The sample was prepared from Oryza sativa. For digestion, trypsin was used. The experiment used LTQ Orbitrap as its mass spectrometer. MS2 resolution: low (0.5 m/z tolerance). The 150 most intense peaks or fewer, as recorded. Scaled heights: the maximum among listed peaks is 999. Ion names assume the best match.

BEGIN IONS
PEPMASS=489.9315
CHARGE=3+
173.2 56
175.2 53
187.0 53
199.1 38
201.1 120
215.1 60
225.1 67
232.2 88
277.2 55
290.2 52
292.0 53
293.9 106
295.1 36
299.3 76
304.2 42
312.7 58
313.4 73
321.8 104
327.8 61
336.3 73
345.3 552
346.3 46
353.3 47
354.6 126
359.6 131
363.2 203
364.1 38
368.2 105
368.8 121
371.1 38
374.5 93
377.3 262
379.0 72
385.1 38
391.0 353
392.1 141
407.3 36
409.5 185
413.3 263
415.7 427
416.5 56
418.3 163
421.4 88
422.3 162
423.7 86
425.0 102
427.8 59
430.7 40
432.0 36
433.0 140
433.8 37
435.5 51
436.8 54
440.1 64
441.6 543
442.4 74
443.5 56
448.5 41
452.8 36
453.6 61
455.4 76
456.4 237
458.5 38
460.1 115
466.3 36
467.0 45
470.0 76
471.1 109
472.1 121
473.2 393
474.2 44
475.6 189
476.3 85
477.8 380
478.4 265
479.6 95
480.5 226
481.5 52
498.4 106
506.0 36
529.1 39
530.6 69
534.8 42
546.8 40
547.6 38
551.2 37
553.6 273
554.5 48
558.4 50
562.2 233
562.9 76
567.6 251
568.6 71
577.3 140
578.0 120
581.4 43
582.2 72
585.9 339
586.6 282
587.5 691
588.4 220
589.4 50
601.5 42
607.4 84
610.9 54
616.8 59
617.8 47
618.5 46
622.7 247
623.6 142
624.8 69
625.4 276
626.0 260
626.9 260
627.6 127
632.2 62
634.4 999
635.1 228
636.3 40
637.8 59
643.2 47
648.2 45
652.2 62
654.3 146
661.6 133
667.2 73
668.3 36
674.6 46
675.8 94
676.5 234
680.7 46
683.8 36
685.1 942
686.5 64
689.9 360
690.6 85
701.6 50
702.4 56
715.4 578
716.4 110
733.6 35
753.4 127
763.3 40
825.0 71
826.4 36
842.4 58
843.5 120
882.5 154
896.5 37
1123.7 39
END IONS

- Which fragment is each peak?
  y11(2+) 634.4 | y12(2+) 685.1 | y6 715.4 | y3 345.3 | b8(2+) 441.6 | y4 473.2 | b6 625.4 | b7(2+) 377.3 | b10(2+) 562.2 | y7(2+) 422.3 | b8 882.5 | b12(2+) 661.6 | b7 753.4 | b2 201.1 | y7 843.5 | y6 M+1 716.4 | y5(2+) 293.9 | b9(2+) 498.4 | y4 M+1 474.2 | b10 1123.7

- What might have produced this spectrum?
  VTSHSLQELQPTK - confident, 99%

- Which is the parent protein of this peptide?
  ERBB-3 BINDING PROTEIN 1 (Os05g0350500, Q5W6H1), residues 331 to 343; it is shared, with other genes numbering 1.

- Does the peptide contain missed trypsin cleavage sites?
  Zero.

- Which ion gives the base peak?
  The peak at m/z 634.4 belongs to y11(2+), i.e. the last 11 residues (SHSLQELQPTK), charge 2+.

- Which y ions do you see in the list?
  y3, y4, y5, y6, y7, y11 and y12.